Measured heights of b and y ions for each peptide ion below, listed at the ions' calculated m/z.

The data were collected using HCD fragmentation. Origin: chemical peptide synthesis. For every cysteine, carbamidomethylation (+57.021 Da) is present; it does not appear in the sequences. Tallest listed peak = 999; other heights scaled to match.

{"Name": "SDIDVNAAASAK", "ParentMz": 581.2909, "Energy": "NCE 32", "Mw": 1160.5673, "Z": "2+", "peaks": [[147.11, 114, "y1"], [203.07, 361, "b2"], [218.15, 20, "y2"], [316.15, 145, "b3"], [366.21, 10, "y8(2+)"], [431.18, 243, "b4"], [447.26, 8, "y5"], [530.25, 17, "b5"], [731.40, 614, "y8"], [786.36, 14, "b8"], [846.43, 999, "y9"], [857.40, 5, "b9"], [959.52, 145, "y10"], [1015.47, 7, "b11"], [1074.54, 19, "y11"]]}

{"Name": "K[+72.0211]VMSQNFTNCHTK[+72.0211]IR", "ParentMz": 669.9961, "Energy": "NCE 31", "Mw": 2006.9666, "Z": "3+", "peaks": [[175.12, 412, "y1"], [288.20, 203, "y2"], [295.19, 2, "y4(2+)"], [300.19, 999, "b2"], [363.72, 31, "y5(2+)"], [380.69, 5, "b6(2+)"], [431.23, 251, "b3"], [454.22, 22, "b7(2+)"], [488.32, 285, "y3"], [504.74, 1, "b8(2+)"], [518.26, 24, "b4"], [561.77, 5, "b9(2+)"], [589.37, 371, "y4"], [646.32, 17, "b5"], [681.83, 15, "y10(2+)"], [726.43, 259, "y5"], [760.37, 31, "b6"], [854.90, 10, "y13(2+)"], [907.43, 20, "b7"], [1008.48, 1, "b8"], [1419.61, 3, "b11"]]}

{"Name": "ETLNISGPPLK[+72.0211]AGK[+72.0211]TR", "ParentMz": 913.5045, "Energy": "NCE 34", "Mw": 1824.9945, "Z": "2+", "peaks": [[175.12, 84, "y1"], [231.10, 76, "b2"], [276.17, 41, "y2"], [344.18, 54, "b3"], [458.22, 122, "b4"], [476.28, 19, "y3"], [507.80, 26, "y8(2+)"], [533.30, 115, "y4"], [556.33, 222, "y9(2+)"], [571.31, 61, "b5"], [584.84, 15, "y10(2+)"], [604.34, 143, "y5"], [658.34, 8, "b6"], [804.46, 101, "y6"], [917.54, 29, "y7"], [1014.59, 165, "y8"], [1111.65, 498, "y9"], [1168.67, 559, "y10"], [1255.70, 999, "y11"], [1368.78, 139, "y12"], [1482.83, 70, "y13"]]}

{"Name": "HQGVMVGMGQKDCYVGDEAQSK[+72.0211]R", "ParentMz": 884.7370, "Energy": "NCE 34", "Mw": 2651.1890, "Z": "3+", "peaks": [[175.12, 291, "y1"], [266.12, 174, "b2"], [323.15, 29, "b3"], [375.24, 46, "y2"], [422.21, 146, "b4"], [462.27, 128, "y3"], [531.26, 32, "y9(2+)"], [590.33, 114, "y4"], [661.36, 199, "y5"], [790.41, 224, "y6"], [905.43, 148, "y7"], [962.45, 999, "y8"], [1061.52, 509, "y9"], [1224.59, 132, "y10"]]}

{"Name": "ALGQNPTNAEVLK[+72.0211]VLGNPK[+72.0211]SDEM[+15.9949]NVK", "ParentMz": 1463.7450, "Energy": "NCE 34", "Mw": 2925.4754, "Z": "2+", "peaks": [[185.13, 139, "b2"], [360.22, 104, "y3"], [484.25, 136, "b5"], [507.26, 145, "y4"], [636.30, 77, "y5"], [751.33, 103, "y6"], [838.36, 181, "y7"], [867.43, 153, "b9"], [996.47, 130, "b10"], [1095.54, 101, "b11"], [1135.53, 999, "y9"], [1208.63, 87, "b12"], [1249.57, 195, "y10"], [1306.59, 480, "y11"], [1419.68, 401, "y12"], [1518.75, 280, "y13"], [1718.86, 166, "y14"]]}

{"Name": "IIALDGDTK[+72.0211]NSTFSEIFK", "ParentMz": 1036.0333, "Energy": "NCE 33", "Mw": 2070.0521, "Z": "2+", "peaks": [[147.11, 170, "y1"], [227.18, 999, "b2"], [294.18, 350, "y2"], [298.21, 814, "b3"], [407.27, 172, "y3"], [411.30, 38, "b4"], [526.32, 27, "b5"], [536.31, 103, "y4"], [600.81, 21, "b11(2+)"], [623.34, 298, "y5"], [770.41, 196, "y6"], [773.38, 51, "y13(2+)"], [799.42, 23, "b8"], [871.46, 202, "y7"], [958.49, 312, "y8"], [1072.53, 452, "y9"], [1272.65, 242, "y10"], [1373.69, 203, "y11"], [1488.72, 84, "y12"], [1545.74, 264, "y13"], [1660.77, 276, "y14"], [1773.85, 90, "y15"], [1844.89, 110, "y16"]]}

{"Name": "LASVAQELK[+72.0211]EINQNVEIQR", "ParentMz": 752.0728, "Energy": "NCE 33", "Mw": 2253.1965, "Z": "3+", "peaks": [[175.12, 692, "y1"], [185.13, 281, "b2"], [272.16, 186, "b3"], [303.18, 244, "y2"], [416.26, 406, "y3"], [442.27, 71, "b5"], [545.30, 842, "y4"], [571.31, 80, "b10(2+)"], [644.37, 482, "y5"], [699.37, 145, "b7"], [758.42, 721, "y6"], [812.45, 125, "b8"], [886.47, 479, "y7"], [1000.52, 999, "y8"], [1012.57, 75, "b9"], [1113.60, 307, "y9"], [1141.61, 141, "b10"], [1242.64, 340, "y10"], [1442.76, 107, "y11"]]}

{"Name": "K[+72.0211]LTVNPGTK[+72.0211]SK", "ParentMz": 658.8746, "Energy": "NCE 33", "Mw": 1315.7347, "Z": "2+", "peaks": [[147.11, 136, "y1"], [234.14, 61, "y2"], [314.21, 324, "b2"], [415.26, 333, "b3"], [434.26, 102, "y3"], [514.32, 20, "b4"], [535.31, 56, "y4"], [592.33, 92, "y5"], [628.37, 22, "b5"], [689.38, 999, "y6"], [803.43, 432, "y7"], [902.49, 231, "y8"], [1003.54, 747, "y9"], [1116.63, 125, "y10"]]}

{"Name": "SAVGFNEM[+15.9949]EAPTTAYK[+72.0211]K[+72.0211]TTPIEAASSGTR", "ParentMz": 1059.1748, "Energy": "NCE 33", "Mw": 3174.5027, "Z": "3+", "peaks": [[159.08, 27, "b2"], [175.12, 54, "y1"], [258.14, 28, "b3"], [276.17, 10, "y2"], [315.17, 23, "b4"], [333.19, 39, "y3"], [420.22, 38, "y4"], [462.23, 20, "b5"], [494.76, 30, "y10(2+)"], [507.25, 99, "y5"], [545.28, 18, "y11(2+)"], [578.29, 102, "y6"], [649.33, 163, "y7"], [705.32, 31, "b7"], [778.37, 183, "y8"], [852.36, 12, "b8"], [891.45, 57, "y9"], [981.40, 37, "b9"], [988.51, 999, "y10"], [1043.99, 10, "b18(2+)"], [1052.44, 113, "b10"], [1089.55, 310, "y11"], [1190.60, 467, "y12"], [1250.54, 14, "b12"], [1351.58, 15, "b13"], [1390.72, 246, "y13"], [1422.62, 22, "b14"], [1585.68, 19, "b15"], [1590.83, 79, "y14"], [1753.90, 22, "y15"], [1824.93, 13, "y16"]]}

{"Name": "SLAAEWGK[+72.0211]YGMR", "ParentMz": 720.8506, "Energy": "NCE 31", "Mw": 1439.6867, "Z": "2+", "peaks": [[175.12, 400, "y1"], [201.12, 999, "b2"], [272.16, 755, "b3"], [306.16, 62, "y2"], [343.20, 233, "b4"], [363.18, 240, "y3"], [392.19, 17, "y6(2+)"], [458.23, 17, "b8(2+)"], [472.24, 132, "b5"], [485.23, 66, "y7(2+)"], [526.24, 402, "y4"], [620.79, 5, "y10(2+)"], [658.32, 87, "b6"], [677.33, 14, "y11(2+)"], [715.34, 29, "b7"], [726.36, 167, "y5"], [783.38, 989, "y6"], [969.46, 935, "y7"], [1098.50, 485, "y8"], [1169.54, 334, "y9"], [1240.58, 538, "y10"], [1266.58, 4, "b11"]]}

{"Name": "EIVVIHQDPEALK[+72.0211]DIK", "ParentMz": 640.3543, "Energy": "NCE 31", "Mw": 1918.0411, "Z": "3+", "peaks": [[147.11, 659, "y1"], [243.13, 669, "b2"], [260.20, 780, "y2"], [342.20, 84, "b3"], [344.72, 29, "y5(2+)"], [380.23, 61, "y6(2+)"], [493.28, 178, "y8(2+)"], [575.34, 999, "y4"], [614.82, 161, "y10(2+)"], [683.35, 706, "y11(2+)"], [688.42, 208, "y5"], [691.41, 7, "b6"], [739.90, 72, "y12(2+)"], [759.46, 345, "y6"], [789.43, 404, "y13(2+)"], [838.96, 331, "y14(2+)"], [985.56, 623, "y8"], [1100.58, 152, "y9"], [1160.59, 20, "b10"], [1228.64, 256, "y10"], [1344.72, 11, "b12"]]}

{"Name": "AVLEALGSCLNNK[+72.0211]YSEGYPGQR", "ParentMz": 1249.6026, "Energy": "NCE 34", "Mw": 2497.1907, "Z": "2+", "peaks": [[171.11, 158, "b2"], [175.12, 141, "y1"], [284.20, 117, "b3"], [303.18, 21, "y2"], [360.20, 30, "y3"], [413.24, 131, "b4"], [457.25, 999, "y4"], [484.28, 164, "b5"], [597.36, 34, "b6"], [620.32, 101, "y5"], [654.38, 33, "b7"], [677.34, 322, "y6"], [741.41, 20, "b8"], [806.38, 106, "y7"], [893.41, 296, "y8"], [922.92, 193, "y15(2+)"], [1056.47, 212, "y9"], [1256.59, 62, "y10"], [1370.63, 108, "y11"], [1484.68, 131, "y12"], [1597.76, 48, "y13"], [1901.84, 25, "y16"]]}

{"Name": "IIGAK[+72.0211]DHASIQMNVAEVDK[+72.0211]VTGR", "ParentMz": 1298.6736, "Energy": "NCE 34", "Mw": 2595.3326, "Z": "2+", "peaks": [[175.12, 260, "y1"], [227.18, 63, "b2"], [232.14, 95, "y2"], [284.20, 138, "b3"], [333.19, 287, "y3"], [355.23, 54, "b4"], [432.26, 183, "y4"], [555.35, 43, "b5"], [630.33, 46, "y11(2+)"], [632.37, 999, "y5"], [670.38, 129, "b6"], [747.40, 237, "y6"], [807.44, 431, "b7"], [846.47, 372, "y7"], [878.47, 552, "b8"], [963.99, 203, "y17(2+)"], [965.51, 337, "b9"], [975.51, 215, "y8"], [1021.50, 100, "y18(2+)"], [1046.55, 450, "y9"], [1078.59, 224, "b10"], [1121.56, 95, "y19(2+)"], [1145.62, 245, "y10"], [1185.59, 404, "y21(2+)"], [1206.65, 193, "b11"], [1242.13, 142, "y22(2+)"], [1259.66, 434, "y11"], [1337.69, 125, "b12"], [1390.70, 397, "y12"], [1451.73, 102, "b13"], [1518.76, 742, "y13"], [1550.80, 122, "b14"], [1621.84, 50, "b15"], [1631.84, 378, "y14"], [1718.87, 859, "y15"], [1750.88, 58, "b16"], [1789.91, 519, "y16"], [1926.97, 143, "y17"], [1964.97, 87, "b18"]]}

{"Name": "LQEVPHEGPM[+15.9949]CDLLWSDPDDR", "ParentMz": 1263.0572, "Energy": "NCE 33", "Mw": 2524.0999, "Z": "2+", "peaks": [[175.12, 235, "y1"], [242.15, 260, "b2"], [290.15, 433, "y2"], [371.19, 367, "b3"], [470.26, 44, "b4"], [502.23, 999, "y4"], [617.25, 62, "y5"], [704.28, 105, "y6"], [704.37, 48, "b6"], [833.42, 100, "b7"], [890.36, 119, "y7"], [890.44, 24, "b8"], [1003.45, 49, "y8"], [1116.53, 113, "y9"], [1231.56, 149, "y10"], [1692.70, 38, "y14"]]}